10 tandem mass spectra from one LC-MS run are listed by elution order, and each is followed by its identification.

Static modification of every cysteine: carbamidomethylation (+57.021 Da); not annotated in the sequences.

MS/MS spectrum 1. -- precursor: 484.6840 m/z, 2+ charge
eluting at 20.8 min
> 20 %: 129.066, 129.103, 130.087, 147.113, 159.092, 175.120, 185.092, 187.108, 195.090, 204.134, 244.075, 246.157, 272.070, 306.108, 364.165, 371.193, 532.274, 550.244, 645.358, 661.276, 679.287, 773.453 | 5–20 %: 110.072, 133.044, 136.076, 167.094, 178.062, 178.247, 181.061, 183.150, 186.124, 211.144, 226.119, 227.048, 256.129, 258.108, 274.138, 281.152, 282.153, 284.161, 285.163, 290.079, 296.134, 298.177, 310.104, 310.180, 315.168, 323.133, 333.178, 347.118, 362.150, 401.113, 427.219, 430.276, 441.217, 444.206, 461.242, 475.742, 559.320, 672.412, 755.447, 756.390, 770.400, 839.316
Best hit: ECEWCGK
Match confidence: secure
Calculated monoisotopic mass: 967.3528 Da | Explained intensity: 45% | Stretches of unproven order: none
Assignments: 129.103 = y1-H2O, 130.087 = y1-NH3, 133.044 = imm C(cam), 147.113 = y1, 159.092 = imm W, 186.124 = y2-H2O, 187.108 = y2-NH3, 204.134 = y2, 272.070 = b2-H2O, 290.079 = b2, 364.165 = y3, 401.113 = b3-H2O, 550.244 = y4, 661.276 = y5-H2O, 679.287 = y5, 839.316 = y6

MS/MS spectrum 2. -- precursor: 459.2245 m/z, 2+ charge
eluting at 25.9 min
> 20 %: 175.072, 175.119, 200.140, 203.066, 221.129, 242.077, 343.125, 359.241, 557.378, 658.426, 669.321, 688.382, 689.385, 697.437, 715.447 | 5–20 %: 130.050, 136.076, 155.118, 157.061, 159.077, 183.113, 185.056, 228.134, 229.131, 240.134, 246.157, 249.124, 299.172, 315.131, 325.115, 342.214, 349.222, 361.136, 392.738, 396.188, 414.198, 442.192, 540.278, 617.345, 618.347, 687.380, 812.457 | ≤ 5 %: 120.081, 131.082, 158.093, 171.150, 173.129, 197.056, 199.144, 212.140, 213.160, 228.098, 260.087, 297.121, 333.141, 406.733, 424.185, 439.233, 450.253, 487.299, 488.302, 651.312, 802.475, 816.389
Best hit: TFETYTR
Match confidence: probable
Calculated monoisotopic mass: 916.4290 Da | Explained intensity: 14% | Stretches of unproven order: Y5-T6
Assignments: 120.081 = imm F, 136.076 = imm Y, 158.093 = y1-NH3, 175.119 = y1, 221.129 = a2, 249.124 = b2, 439.233 = y3, 540.278 = y4, 651.312 = y5-H2O, 669.321 = y5, 816.389 = y6
Further peaks fit a co-eluting peptide: DSGTVVLAR/2 at m/z 459.26, with 203.066 = b2, 246.157 = y2, 260.087 = b3, 359.241 = y3, 361.136 = b4, 557.378 = y5, 658.426 = y6, 715.447 = y7, 802.475 = y8

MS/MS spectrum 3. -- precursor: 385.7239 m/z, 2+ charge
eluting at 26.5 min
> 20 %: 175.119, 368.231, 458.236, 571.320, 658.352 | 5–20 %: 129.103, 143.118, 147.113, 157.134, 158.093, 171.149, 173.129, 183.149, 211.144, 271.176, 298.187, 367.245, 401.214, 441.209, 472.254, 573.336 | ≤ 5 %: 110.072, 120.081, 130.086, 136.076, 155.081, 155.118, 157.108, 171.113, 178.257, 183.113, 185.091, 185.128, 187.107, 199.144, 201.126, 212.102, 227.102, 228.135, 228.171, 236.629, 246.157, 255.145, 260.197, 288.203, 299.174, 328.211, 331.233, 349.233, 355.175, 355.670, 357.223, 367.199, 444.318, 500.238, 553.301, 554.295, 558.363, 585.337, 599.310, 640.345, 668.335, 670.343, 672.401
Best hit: DPNIAIK
Match confidence: probable
Calculated monoisotopic mass: 769.4334 Da | Explained intensity: 7% | Stretches of unproven order: none
Assignments: 129.103 = y1-H2O, 130.086 = y1-NH3, 147.113 = y1, 185.091 = a2, 260.197 = y2, 328.211 = y6++, 331.233 = y3, 444.318 = y4, 558.363 = y5

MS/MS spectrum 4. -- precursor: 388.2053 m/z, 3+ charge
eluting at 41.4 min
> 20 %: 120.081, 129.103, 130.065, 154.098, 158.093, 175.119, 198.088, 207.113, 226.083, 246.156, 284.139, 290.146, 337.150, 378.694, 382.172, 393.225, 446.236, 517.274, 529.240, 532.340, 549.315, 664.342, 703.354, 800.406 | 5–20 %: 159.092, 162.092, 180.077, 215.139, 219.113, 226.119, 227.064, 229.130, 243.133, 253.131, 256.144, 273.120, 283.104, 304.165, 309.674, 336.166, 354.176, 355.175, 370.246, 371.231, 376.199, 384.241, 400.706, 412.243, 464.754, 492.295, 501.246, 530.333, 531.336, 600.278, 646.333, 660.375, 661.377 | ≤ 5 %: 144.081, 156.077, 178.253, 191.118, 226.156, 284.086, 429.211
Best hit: SFKPWAGVDR
Match confidence: secure
Calculated monoisotopic mass: 1161.5931 Da | Explained intensity: 39% | Stretches of unproven order: S1-F2, G7-V8
Assignments: 120.081 = imm F, 158.093 = y1-NH3, 159.092 = imm W, 175.119 = y1, 207.113 = a2, 273.120 = y2-NH3, 290.146 = y2, 355.175 = int. PWA, 378.694 = b7-H2O++, 400.706 = y7++, 429.211 = y4-NH3, 446.236 = y4, 464.754 = y8++, 517.274 = y5, 646.333 = b5, 703.354 = y6, 800.406 = y7

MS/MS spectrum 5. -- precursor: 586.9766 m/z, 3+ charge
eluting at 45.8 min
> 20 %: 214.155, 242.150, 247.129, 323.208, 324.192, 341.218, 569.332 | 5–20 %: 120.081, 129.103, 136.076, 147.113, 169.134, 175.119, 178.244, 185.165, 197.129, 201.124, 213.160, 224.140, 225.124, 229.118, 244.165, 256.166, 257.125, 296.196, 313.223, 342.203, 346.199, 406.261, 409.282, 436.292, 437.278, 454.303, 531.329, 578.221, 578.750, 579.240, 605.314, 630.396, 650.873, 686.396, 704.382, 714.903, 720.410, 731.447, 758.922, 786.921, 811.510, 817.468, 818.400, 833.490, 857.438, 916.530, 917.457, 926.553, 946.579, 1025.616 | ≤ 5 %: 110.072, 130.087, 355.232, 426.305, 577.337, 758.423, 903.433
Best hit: ADGSGAFQVDQRPVLAK
Match confidence: probable
Calculated monoisotopic mass: 1757.9060 Da | Explained intensity: 16% | Stretches of unproven order: A1-D2, Q11-A16
Assignments: 120.081 = imm F, 129.103 = y1-H2O, 130.087 = y1-NH3, 147.113 = y1, 201.124 = y2-NH3, 313.223 = y3-H2O, 406.261 = y7++, 577.337 = y10++, 650.873 = y11++, 686.396 = y12++, 714.903 = y13++, 758.423 = y14++, 758.922 = y14++ isotope, 786.921 = y15++, 811.510 = y7, 926.553 = y8, 1025.616 = y9
Further peaks fit a co-eluting peptide: DLIINAYKPK/2 at m/z 587.84, with 229.118 = b2, 244.165 = y2, 342.203 = b3, 569.332 = b5, 720.410 = y6, 833.490 = y7, 946.579 = y8

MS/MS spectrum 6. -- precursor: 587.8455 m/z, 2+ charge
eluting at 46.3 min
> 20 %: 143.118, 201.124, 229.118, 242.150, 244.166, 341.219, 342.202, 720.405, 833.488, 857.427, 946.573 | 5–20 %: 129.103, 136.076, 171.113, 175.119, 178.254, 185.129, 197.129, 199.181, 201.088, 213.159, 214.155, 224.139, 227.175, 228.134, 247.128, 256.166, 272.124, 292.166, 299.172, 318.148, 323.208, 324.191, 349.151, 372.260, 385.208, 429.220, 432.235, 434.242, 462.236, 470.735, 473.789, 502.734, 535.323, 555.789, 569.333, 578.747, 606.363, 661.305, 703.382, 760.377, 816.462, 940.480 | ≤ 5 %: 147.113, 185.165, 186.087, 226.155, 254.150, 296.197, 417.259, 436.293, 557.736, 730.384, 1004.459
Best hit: DLIINAYKPK
Match confidence: secure
Calculated monoisotopic mass: 1173.6758 Da | Explained intensity: 58% | Stretches of unproven order: D1-L2
Assignments: 129.103 = y1-H2O, 136.076 = imm Y, 147.113 = y1, 186.087 = int. NA, 199.181 = int. LI-CO, 201.124 = a2, 226.155 = y2-H2O, 227.175 = int. LI, 228.134 = int. IN, 229.118 = b2, 244.166 = y2, 292.166 = int. YK, 299.172 = int. INA, 324.191 = b3-H2O, 341.219 = int. IIN, 342.202 = b3, 349.151 = int. NAY, 372.260 = y3, 462.236 = int. INAY, 473.789 = y8++, 535.323 = y4, 569.333 = b5, 606.363 = y5, 703.382 = y6-NH3, 720.405 = y6, 816.462 = y7-NH3, 833.488 = y7, 946.573 = y8
Further peaks fit a co-eluting peptide: GIM[Oxidation]PVNDAWR/2 at m/z 587.79, with 171.113 = b2, 175.119 = y1, 318.148 = b3, 432.235 = y3, 661.305 = y5, 760.377 = y6, 857.427 = y7, 1004.459 = y8

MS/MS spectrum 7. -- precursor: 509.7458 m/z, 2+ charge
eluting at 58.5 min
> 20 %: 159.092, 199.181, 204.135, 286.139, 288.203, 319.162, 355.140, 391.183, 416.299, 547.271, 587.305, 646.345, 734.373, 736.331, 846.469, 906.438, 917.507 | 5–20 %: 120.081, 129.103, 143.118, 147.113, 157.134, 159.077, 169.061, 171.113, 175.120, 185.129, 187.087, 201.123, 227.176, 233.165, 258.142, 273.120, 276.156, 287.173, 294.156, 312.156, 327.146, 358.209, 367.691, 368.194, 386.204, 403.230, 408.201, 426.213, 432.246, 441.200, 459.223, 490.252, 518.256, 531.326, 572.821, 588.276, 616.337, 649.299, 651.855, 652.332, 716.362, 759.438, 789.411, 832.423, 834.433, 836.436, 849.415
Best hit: EGWVDLDGK
Match confidence: secure
Calculated monoisotopic mass: 1017.4767 Da | Explained intensity: 27% | Stretches of unproven order: E1-G2
Assignments: 129.103 = y1-H2O, 147.113 = y1, 159.077 = a2, 159.092 = imm W, 169.061 = b2-H2O, 204.135 = y2, 286.139 = int. LDG, 319.162 = y3, 355.140 = b3-H2O, 408.201 = y7-NH3++, 432.246 = y4, 547.271 = y5, 646.345 = y6, 832.423 = y7
Further peaks fit a co-eluting peptide: IGLSMDDLR/2 at m/z 510.26, with 171.113 = b2, 175.120 = y1, 288.203 = y2, 403.230 = y3, 518.256 = y4, 649.299 = y5, 736.331 = y6, 849.415 = y7, 906.438 = y8

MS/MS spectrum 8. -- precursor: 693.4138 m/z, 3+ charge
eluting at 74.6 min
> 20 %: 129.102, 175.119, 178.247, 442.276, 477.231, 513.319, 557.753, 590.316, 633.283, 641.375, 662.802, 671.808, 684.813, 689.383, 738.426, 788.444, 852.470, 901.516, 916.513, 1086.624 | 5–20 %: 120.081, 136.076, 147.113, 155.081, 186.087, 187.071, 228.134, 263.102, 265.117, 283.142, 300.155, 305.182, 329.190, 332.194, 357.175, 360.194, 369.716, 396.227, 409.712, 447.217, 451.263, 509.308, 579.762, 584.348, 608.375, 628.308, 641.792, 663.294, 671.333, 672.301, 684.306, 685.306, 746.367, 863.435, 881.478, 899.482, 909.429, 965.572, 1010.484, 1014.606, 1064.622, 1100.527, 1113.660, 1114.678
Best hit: YTLKPGQILVLNPGAPAAVR
Match confidence: probable
Calculated monoisotopic mass: 2077.2048 Da | Explained intensity: 38% | Stretches of unproven order: Y1-T2, L3-Q7, P16-V19
Assignments: 136.076 = imm Y, 175.119 = y1, 265.117 = b2, 283.142 = int. PGQ, 360.194 = b3-H2O, 369.716 = y8++, 396.227 = int. PGQI, 451.263 = b8++, 509.308 = int. PGQIL, 513.319 = y5, 584.348 = y6, 608.375 = int. PGQILV, 641.375 = y7, 738.426 = y8, 788.444 = b7, 852.470 = y9, 901.516 = b8, 965.572 = y10, 1014.606 = b9, 1064.622 = y11, 1113.660 = b10
Further peaks fit a co-eluting peptide: GELGLQVVIGDGTK/2 at m/z 693.38, with 147.113 = y1, 187.071 = b2, 300.155 = b3, 305.182 = y3, 357.175 = b4, 477.231 = y5, 590.316 = y6, 689.383 = y7, 916.513 = y9, 1086.624 = y11

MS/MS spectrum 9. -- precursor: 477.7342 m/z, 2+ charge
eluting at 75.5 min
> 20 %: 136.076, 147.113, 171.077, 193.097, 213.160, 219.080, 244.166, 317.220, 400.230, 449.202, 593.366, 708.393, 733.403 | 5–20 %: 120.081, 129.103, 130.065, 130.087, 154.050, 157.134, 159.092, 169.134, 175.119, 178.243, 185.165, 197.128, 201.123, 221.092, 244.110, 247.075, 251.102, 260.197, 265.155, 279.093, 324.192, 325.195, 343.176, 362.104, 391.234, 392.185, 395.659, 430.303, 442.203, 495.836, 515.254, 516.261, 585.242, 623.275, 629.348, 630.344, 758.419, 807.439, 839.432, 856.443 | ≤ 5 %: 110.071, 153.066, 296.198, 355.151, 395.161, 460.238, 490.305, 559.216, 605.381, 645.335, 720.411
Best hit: DMDYLGIK
Match confidence: secure
Calculated monoisotopic mass: 953.4528 Da | Explained intensity: 37% | Stretches of unproven order: none
Assignments: 129.103 = y1-H2O, 130.087 = y1-NH3, 136.076 = imm Y, 147.113 = y1, 219.080 = a2, 247.075 = b2, 260.197 = y2, 317.220 = y3, 362.104 = b3, 392.185 = int. DYL, 430.303 = y4, 449.202 = int. DYLG, 593.366 = y5, 708.393 = y6, 839.432 = y7

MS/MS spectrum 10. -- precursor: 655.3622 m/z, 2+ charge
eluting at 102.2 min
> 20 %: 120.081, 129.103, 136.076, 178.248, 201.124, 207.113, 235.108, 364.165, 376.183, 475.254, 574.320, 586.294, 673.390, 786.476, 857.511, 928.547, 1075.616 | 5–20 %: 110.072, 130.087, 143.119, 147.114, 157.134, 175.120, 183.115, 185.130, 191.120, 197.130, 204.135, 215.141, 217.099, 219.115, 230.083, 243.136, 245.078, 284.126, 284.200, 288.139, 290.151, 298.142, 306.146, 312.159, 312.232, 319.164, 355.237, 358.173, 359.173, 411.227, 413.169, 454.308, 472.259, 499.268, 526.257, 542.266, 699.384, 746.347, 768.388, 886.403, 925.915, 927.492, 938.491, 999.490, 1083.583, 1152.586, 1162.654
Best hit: FSFAALVVVGDGK
Match confidence: secure
Calculated monoisotopic mass: 1308.7078 Da | Explained intensity: 63% | Stretches of unproven order: none
Assignments: 120.081 = imm F, 129.103 = y1-H2O, 130.087 = y1-NH3, 147.114 = y1, 157.134 = int. AL-CO, 185.130 = int. AL, 191.120 = int. FA-CO, 204.135 = y2, 207.113 = a2, 217.099 = b2-H2O, 219.115 = int. FA, 235.108 = b2, 290.151 = int. FAA, 306.146 = int. SFA, 312.232 = int. LVV, 319.164 = y3, 355.237 = int. AALV, 358.173 = y4-H2O, 364.165 = b3-H2O, 376.183 = y4, 475.254 = y5, 574.320 = y6, 673.390 = y7, 786.476 = y8, 857.511 = y9, 928.547 = y10, 1075.616 = y11, 1162.654 = y12

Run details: The sample comes from Moorella thermoacetica ATCC 39073. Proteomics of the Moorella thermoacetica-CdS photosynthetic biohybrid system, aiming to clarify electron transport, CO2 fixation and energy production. Sample conditions: strain: ATCC 39073. Protease: trypsin. Mass spectrometer: Orbitrap Fusion Lumos. Fragmentation method: HCD.